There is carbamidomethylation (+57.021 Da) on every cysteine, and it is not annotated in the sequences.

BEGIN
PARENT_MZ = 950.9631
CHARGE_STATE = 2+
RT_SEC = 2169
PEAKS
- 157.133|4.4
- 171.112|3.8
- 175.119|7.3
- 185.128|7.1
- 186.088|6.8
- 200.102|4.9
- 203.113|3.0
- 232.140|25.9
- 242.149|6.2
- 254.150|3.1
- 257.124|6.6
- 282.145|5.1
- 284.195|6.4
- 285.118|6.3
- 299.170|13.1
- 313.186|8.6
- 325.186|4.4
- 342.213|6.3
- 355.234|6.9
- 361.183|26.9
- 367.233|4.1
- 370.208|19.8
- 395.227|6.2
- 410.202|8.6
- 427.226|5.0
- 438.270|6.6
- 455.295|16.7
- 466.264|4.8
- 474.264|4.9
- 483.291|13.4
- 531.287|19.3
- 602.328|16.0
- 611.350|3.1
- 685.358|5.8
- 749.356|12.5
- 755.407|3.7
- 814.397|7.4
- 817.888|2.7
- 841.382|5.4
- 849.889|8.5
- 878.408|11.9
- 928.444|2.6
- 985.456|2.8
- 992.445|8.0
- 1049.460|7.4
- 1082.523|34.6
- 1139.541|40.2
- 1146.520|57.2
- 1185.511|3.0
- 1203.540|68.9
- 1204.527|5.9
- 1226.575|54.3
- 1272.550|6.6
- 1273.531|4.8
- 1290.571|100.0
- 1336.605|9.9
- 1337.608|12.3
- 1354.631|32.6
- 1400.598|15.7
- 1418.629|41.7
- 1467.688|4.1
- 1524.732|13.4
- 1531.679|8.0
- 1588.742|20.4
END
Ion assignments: 175.119 y1 | 232.140 y2 | 361.183 y3 | 474.264 y4 | 531.287 y5 | 602.328 y6 | 749.356 y7 | 878.408 y8 | 992.445 y9 | 1049.460 y10 | 1146.520 y11 | 1203.540 y12 | 1290.571 y13 | 1418.629 y14 | 1588.742 y16 | 185.128 b2 | 313.186 b3 | 370.208 b4 | 483.291 b5 | 611.350 b6 | 755.407 b8 | 685.358 y7-CH4SO | 928.444 y9-CH4SO | 1082.523 y11-CH4SO | 1139.541 y12-CH4SO | 1226.575 y13-CH4SO | 1272.550 y13-H2O | 1354.631 y14-CH4SO | 1524.732 y16-CH4SO | 849.889 y17-H2O++ | 466.264 b5-NH3 | 157.133 a2 | 342.213 a4 | 455.295 a5 | 171.112 int. GL | 186.088 int. QG | 200.102 int. AQ | 242.149 int. LQ | 257.124 int. AQG | 299.170 int. QGL | 427.226 int. QGLQ
Best candidate: LAQGLQSGPGNEM[+15.9949]AGIEGR
Confidence: near certain
Mods: oxidation on M13; Molecular formula: C77H129N25O29S; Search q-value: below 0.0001; Species: Sordaria macrospora; Measured neutral mass: 1899.912 Da; Order taken from the database: L1-A2

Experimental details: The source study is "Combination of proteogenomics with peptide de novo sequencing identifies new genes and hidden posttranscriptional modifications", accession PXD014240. The sample originates from Sordaria macrospora. Peptides were produced with trypsin as the protease.